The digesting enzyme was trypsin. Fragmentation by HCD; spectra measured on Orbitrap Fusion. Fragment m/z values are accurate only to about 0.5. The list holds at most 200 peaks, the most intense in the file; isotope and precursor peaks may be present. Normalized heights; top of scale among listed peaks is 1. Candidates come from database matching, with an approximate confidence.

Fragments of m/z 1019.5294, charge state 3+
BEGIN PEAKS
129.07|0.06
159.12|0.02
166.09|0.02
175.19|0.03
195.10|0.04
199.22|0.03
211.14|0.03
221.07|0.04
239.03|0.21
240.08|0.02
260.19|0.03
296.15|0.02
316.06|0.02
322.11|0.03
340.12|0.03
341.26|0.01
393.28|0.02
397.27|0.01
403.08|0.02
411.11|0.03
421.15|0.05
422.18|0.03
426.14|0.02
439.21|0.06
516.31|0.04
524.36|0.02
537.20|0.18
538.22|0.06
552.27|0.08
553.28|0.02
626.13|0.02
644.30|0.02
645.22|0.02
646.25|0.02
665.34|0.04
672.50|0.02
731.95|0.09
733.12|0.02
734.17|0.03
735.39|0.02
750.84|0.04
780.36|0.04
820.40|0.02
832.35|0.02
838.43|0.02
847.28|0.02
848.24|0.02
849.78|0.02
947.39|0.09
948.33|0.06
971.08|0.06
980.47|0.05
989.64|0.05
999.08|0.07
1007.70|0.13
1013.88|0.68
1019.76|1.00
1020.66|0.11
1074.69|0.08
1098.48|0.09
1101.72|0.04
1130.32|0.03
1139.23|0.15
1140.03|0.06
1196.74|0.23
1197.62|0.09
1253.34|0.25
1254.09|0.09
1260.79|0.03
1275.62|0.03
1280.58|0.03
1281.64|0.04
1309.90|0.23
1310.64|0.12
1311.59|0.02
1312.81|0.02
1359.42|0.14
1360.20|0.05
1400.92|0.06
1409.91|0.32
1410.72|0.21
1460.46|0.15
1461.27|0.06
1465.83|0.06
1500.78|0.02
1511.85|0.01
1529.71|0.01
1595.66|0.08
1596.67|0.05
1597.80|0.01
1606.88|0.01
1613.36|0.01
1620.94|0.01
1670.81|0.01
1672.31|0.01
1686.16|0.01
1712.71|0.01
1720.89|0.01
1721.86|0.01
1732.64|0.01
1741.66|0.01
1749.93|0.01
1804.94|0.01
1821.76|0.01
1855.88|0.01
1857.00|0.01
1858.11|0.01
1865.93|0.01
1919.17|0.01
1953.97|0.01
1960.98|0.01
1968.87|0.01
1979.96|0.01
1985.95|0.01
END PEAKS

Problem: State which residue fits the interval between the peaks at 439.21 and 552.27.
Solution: A gap of 113.06 fits leucine or isoleucine (L/I), residue mass 113.08.

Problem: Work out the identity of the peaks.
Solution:
m/z 175.19: y1
m/z 537.20: y5
m/z 1098.48: y10
m/z 1310.64: y12
m/z 847.28: y15++
m/z 989.64: y18++
m/z 1074.69: y20++
m/z 1139.23: y21++
m/z 1196.74: y22++
m/z 1253.34: y23++
m/z 1309.90: y24++
m/z 1359.42: y25++
m/z 1409.91: y26++
m/z 1460.46: y27++
m/z 239.03: b2
m/z 340.12: b3
m/z 439.21: b4
m/z 552.27: b5
m/z 665.34: b6
m/z 780.36: b7
m/z 980.47: b9
m/z 1260.79: b23++
m/z 838.43: y15-H2O++
m/z 1400.92: y26-H2O++
m/z 221.07: b2-H2O
m/z 322.11: b3-H2O
m/z 421.15: b4-H2O
m/z 971.08: b18-H2O++
m/z 211.14: a2
m/z 1013.88: precursor-H2O+++
m/z 538.22: y5 isotope
m/z 553.28: b5 isotope
m/z 1311.59: y12 isotope

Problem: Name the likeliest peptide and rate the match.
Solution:
1) HTTVLLDEAVNGLNIRPDGIYIDGTFGR, probability 0.99